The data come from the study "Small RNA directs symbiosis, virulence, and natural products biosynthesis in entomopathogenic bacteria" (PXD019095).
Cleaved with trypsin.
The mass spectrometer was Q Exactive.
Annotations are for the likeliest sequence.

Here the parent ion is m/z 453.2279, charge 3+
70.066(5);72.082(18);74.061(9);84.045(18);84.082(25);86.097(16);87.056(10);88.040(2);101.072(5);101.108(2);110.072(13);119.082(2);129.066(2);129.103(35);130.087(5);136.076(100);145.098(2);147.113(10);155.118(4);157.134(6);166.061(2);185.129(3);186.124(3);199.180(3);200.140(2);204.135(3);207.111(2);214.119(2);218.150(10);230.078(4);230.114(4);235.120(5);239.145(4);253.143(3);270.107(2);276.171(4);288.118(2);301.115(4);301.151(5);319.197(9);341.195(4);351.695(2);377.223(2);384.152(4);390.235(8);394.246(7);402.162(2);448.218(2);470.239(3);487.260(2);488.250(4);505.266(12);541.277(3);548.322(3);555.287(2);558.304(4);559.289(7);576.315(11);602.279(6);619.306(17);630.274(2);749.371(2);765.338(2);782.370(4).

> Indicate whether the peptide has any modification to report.
No, none to report.

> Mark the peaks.
147.11 is y1 | 74.06 is y1 2+ | 218.15 is y2 | 319.20 is y3 | 390.24 is y4 | 619.31 is y6 | 782.37 is y7 | 276.17 is b2 | 377.22 is b3 | 253.14 is b4 2+ | 576.32 is b5 | 129.10 is y1-H2O | 130.09 is y1-NH3 | 200.14 is y2-H2O | 602.28 is y6-NH3 | 301.15 is y6-H2O 2+ | 765.34 is y7-NH3 | 488.25 is b4-NH3 | 558.30 is b5-H2O | 559.29 is b5-NH3 | 101.11 is a1 | 548.32 is a5 | 230.08 is internal ND | 230.11 is internal TQ | 270.11 is internal DAT-H2O | 288.12 is internal DAT | 301.12 is internal NDA | 402.16 is internal NDAT | 448.22 is internal FTQA | 84.05 is imm Q-NH3 | 84.08 is imm K-NH3 | 87.06 is imm N | 88.04 is imm D | 101.07 is imm Q | 136.08 is imm Y

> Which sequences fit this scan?
KFTQAYNDATAK
Estimated probability: 90%

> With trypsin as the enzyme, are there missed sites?
1 altogether: after K1.

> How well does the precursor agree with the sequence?
Calculation gives m/z 453.2297, hence an error of -4.1 ppm.

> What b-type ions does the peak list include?
b2, b3, b4 and b5.